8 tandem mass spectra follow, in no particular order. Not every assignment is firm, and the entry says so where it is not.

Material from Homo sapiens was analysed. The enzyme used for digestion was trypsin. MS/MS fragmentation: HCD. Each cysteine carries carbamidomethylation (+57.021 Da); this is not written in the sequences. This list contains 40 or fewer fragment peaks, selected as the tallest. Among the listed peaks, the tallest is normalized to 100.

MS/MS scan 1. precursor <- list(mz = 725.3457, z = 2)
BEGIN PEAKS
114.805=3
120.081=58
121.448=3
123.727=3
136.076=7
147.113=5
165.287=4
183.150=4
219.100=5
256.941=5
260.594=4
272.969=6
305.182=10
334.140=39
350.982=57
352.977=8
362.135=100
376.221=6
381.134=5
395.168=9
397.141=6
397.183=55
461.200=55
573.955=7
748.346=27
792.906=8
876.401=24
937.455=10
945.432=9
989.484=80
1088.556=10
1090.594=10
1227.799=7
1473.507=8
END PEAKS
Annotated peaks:
147.11: y1
305.18: y3
376.22: y4
748.35: y7
876.40: y8
989.48: y9
1088.56: y10
362.14: b3
461.20: b4
945.43: b8
334.14: a3
120.08: Imm-F
Best hit: [Acetyl]-GDFVLQNEEASAK, high
Modified residues: acetylation on the N-terminus | Mass error: -1.0 ppm | Cleavages seen: 8 of 12 | Taxon: Homo sapiens | Neutral mass: 1448.677 Da | Order taken from the database: G1-F3, N7-E8, S11-A12

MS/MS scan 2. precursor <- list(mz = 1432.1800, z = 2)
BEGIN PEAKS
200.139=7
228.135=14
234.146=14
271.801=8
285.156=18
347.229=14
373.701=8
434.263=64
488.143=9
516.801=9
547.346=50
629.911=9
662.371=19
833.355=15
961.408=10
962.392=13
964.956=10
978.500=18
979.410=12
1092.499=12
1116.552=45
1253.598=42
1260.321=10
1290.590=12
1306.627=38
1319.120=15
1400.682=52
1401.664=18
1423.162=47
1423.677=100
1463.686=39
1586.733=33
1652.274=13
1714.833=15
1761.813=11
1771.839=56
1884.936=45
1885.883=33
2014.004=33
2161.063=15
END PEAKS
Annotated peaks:
234.15: y2
347.23: y3
434.26: y4
547.35: y5
662.37: y6
978.50: y9
1253.60: y12
1400.68: y13
1586.73: y15
1714.83: y16
1771.84: y17
1884.94: y18
2014.00: y19
2161.06: y20
1116.55: y21^2+
228.14: b2
285.16: b3
979.41: b9
1092.50: b10
1463.69: b14
1885.88: b18
833.36: b8-17
961.41: b9-18
962.39: b9-17
1306.63: b25-18^2+
200.14: a2
1423.16: precursor-18^2+
1423.68: precursor-17^2+
Best hit: NLGMTDAFELGKADFSGMSQTDLSLSK, high
Modified residues: none | Mass error: +1.4 ppm | Cleavages seen: 17 of 26 | Taxon: Homo sapiens | Neutral mass: 2862.345 Da | Order taken from the database: N1-L2, M4-D6, A13-D14, S16-M18, S19-T21, S26-K27

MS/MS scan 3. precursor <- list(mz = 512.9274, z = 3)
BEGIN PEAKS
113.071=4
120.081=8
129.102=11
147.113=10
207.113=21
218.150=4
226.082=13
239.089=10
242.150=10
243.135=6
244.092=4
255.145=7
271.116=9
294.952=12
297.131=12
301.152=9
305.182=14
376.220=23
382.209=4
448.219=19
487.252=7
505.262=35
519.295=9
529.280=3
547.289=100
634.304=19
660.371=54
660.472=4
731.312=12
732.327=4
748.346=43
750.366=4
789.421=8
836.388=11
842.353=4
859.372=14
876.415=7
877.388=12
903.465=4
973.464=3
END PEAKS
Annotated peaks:
147.11: y1
218.15: y2
305.18: y3
376.22: y4
505.26: y5
634.30: y6
748.35: y7
301.15: b3
448.22: b4
547.29: b5
660.37: b6
129.10: y1-18
487.25: y5-18
859.37: y8-17
529.28: b5-18
519.30: a5
226.08: int NE-18
242.15: int LQ
244.09: int NE
120.08: Imm-F
Best hit: KGDFVLQNEEASAK selected as M+1, medium; or KGDFVLQ[Deamidated]NEEASAK, very low
Taxon: Homo sapiens | Neutral mass: 1535.760 Da (M+1 peak)

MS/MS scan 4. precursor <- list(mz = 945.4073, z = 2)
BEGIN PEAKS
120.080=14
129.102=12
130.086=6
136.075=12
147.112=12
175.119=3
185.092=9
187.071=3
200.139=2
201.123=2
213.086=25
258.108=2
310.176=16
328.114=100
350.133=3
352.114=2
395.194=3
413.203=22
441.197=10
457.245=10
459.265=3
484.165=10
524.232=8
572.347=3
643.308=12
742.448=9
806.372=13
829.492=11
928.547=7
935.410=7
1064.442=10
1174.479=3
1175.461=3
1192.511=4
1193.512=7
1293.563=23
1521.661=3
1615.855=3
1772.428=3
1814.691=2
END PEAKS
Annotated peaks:
147.11: y1
310.18: y2
457.25: y3
643.31: y5
806.37: y6
935.41: y7
1064.44: y8
1192.51: y9
1293.56: y10
1521.66: y12
484.17: b4
129.10: y1-18
130.09: y1-17
352.11: b3-17
328.11: int PDD
350.13: int EYG
441.20: int PDDI
120.08: Imm-F
136.08: Imm-Y
Best hit: [Acetyl]-NPDDITQEEYGEFYK, high
Modified residues: acetylation on the N-terminus | Mass error: -0.1 ppm | Cleavages seen: 11 of 14 | Taxon: Homo sapiens | Neutral mass: 1888.800 Da | Order taken from the database: N1-D3, G11-E12

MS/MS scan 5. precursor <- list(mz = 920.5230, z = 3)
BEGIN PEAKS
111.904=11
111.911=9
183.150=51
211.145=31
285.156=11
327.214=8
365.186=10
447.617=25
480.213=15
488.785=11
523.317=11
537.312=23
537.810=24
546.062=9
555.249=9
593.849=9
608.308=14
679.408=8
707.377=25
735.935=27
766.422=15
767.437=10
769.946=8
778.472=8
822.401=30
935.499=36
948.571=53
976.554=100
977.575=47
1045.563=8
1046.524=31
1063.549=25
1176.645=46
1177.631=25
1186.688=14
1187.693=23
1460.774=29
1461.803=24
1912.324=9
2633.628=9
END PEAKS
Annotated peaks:
365.19: y3
480.21: y4
608.31: y5
707.38: y6
822.40: y7
935.50: y8
1063.55: y9
1176.65: y10
1460.77: y13
327.21: b3
766.42: b8
976.55: b10
488.79: b10^2+
537.31: b11^2+
1186.69: b12
593.85: b12^2+
735.94: b15^2+
1046.52: y9-17
948.57: a10
183.15: int LP-28
211.15: int LP
285.16: int IGN
537.81: b11^2+ iso1
Best hit: GRLPSGPTPLPIIGNILQLDVKDMSK, high
Modified residues: none | Mass error: +2.0 ppm | Cleavages seen: 15 of 25 | Taxon: Homo sapiens | Neutral mass: 2758.547 Da | Order taken from the database: G1-L3, P4-T8, P9-L10, G14-N15, M24-K26

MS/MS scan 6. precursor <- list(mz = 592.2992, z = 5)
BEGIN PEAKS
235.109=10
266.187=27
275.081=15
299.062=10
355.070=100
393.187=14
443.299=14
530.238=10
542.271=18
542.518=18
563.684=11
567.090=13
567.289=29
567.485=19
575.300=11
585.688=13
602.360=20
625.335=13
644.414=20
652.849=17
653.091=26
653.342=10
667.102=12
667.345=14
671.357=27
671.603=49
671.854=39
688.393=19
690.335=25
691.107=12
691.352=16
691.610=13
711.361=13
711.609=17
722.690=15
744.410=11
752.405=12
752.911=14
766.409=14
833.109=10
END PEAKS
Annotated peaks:
644.41: y5
443.30: y7^2+
688.39: y11^2+
752.41: y12^2+
766.41: y19^3+
833.11: y21^3+
275.08: b2
752.91: y12^2+ iso1
Best hit: NCGQTVHDEVANKQTMEELKDLLKR selected as M+1, fairly high
Modified residues: only the fixed ones | Cleavages seen: 7 of 24 | Taxon: Homo sapiens | Neutral mass: 2956.460 Da (M+1 peak) | Order taken from the database: N1-C2, G3-Q4, T5-V6, H7-K13, T15-E18, L19-K20, D21-R25

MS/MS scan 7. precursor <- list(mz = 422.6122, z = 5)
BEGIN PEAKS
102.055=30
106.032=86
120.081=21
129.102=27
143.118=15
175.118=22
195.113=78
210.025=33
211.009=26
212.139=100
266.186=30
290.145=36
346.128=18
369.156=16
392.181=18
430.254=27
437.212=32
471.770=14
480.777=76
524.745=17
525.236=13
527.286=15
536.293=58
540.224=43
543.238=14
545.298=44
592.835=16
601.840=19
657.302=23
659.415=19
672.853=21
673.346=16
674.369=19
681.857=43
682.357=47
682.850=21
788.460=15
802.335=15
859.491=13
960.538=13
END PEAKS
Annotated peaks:
659.42: y5
788.46: y6
859.49: y7
430.25: y7^2+
960.54: y8
480.78: y8^2+
545.30: y9^2+
601.84: y10^2+
681.86: y11^2+
129.10: y1-18
471.77: y8-18^2+
536.29: y9-18^2+
592.84: y10-18^2+
672.85: y11-18^2+
673.35: y11-17^2+
102.06: Imm-E
682.36: y11^2+ iso1
Best hit: KMEDSVGCLETAEEVKRK, fairly high
Modified residues: only the fixed ones | Mass error: +0.2 ppm | Cleavages seen: 7 of 17 | Taxon: Homo sapiens | Neutral mass: 2108.025 Da | Order taken from the database: K1-G7, E14-K18

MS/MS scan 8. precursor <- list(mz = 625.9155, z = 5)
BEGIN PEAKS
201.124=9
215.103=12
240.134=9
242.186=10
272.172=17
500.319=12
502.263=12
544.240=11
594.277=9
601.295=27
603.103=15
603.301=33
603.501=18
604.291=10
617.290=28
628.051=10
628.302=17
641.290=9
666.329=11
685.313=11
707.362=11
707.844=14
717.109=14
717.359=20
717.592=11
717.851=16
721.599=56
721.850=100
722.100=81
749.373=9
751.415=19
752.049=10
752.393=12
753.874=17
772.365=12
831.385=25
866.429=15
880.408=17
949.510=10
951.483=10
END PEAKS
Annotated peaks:
604.29: y5
603.10: y26^5+
242.19: b2
707.36: y12-17^2+
603.30: y26^5+ iso1
603.50: y26^5+ iso2
Best hit: LKGTEDEVEKYSESVKEAQEKLEQAEK selected as M+1, low; or LKGTEDEVEKYSESVKEAQ[Deamidated]EKLEQAEK, very low
Neutral mass: 3124.541 Da (M+1 peak)